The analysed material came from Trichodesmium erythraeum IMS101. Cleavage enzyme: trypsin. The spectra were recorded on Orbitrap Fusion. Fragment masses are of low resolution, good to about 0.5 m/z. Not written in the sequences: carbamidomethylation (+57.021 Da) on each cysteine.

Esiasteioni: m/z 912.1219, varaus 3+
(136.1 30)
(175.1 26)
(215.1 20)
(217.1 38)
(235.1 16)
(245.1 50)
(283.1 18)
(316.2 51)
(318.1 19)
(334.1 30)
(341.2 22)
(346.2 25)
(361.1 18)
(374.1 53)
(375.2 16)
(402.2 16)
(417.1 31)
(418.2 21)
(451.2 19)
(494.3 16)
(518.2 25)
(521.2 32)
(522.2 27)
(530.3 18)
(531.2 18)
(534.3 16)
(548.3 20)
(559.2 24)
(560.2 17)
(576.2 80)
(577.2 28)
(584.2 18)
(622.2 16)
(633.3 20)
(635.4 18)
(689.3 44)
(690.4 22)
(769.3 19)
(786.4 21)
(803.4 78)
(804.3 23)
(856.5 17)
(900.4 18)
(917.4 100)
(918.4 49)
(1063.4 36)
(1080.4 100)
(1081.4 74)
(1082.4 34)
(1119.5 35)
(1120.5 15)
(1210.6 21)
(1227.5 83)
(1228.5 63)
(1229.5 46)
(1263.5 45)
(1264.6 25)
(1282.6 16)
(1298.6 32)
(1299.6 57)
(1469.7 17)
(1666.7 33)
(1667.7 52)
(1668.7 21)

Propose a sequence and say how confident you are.
FSVLTPFEFPTGLAFYNNLNTGER (99%)

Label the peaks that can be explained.
136.1	immonium Y
175.1	y(1)
235.1	b(2)
334.1	b(3)
361.1	y(3)
402.2	y(7)^2
530.3	b(5)-18
548.3	b(5)
559.2	y(5)-17
576.2	y(5)
577.2	y(5) isotope
689.3	y(6)
690.4	y(6) isotope
786.4	y(7)-17
803.4	y(7)
804.3	y(7) isotope
900.4	y(8)-17 or b(16)-18^2
917.4	y(8)
918.4	y(8) isotope
1063.4	y(9)-17
1080.4	y(9)
1081.4	y(9) isotope
1210.6	y(10)-17
1227.5	y(10)
1228.5	y(10) isotope
1298.6	y(11)
1666.7	y(15)

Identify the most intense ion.
m/z 1080.4 = y(9); the last 9 residues (YNNLNTGER), charge 1+.